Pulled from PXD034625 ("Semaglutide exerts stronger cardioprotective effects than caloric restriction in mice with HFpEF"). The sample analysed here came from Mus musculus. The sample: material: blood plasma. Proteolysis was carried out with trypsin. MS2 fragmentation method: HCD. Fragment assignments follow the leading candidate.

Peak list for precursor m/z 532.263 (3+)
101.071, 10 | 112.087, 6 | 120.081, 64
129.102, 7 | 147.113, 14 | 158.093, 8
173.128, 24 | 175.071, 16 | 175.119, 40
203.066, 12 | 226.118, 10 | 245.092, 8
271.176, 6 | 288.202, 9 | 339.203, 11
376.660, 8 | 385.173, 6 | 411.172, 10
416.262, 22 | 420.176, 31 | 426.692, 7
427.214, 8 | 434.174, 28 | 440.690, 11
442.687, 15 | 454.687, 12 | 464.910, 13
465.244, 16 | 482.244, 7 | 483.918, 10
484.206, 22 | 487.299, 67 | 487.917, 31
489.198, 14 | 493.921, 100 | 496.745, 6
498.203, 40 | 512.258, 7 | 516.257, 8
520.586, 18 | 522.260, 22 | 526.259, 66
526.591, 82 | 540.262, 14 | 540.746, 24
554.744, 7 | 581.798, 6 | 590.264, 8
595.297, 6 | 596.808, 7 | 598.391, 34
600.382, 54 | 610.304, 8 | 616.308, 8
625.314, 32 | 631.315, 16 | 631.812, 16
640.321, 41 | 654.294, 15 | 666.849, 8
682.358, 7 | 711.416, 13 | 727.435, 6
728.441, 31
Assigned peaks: 101.071 imm(Q); 112.087 imm(R-NH3); 158.093 y(1)-NH3; 175.071 a(2); 175.119 y(1); 203.066 b(2); 271.176 y(2)-NH3; 288.202 y(2); 385.173 b(4)-H2O; 416.262 y(3); 427.214 y(11)^3; 464.910 y(12)^3; 465.244 y(12)^3 isotope; 487.299 y(4); 493.921 y(13)^3; 496.745 y(8)^2; 526.259 p-H2O^3; 526.591 p-NH3^3; 540.262 y(9)^2; 596.808 y(10)^2; 600.382 y(5); 631.315 y(11)-H2O^2; 631.812 y(11)-NH3^2; 640.321 y(11)^2; 711.416 y(6)-NH3; 728.441 y(6)
Potential peptides:
#1 DSISLSPEQLAQLR, carrying a calcium ion in place of two protons (+37.947 Da) at an undetermined site - 90%
Protein match: Carbonic anhydrase 1 (Ca1, P13634)
Position in protein: 215-228
Organism: Mus musculus
Observed mass: 1593.767 Da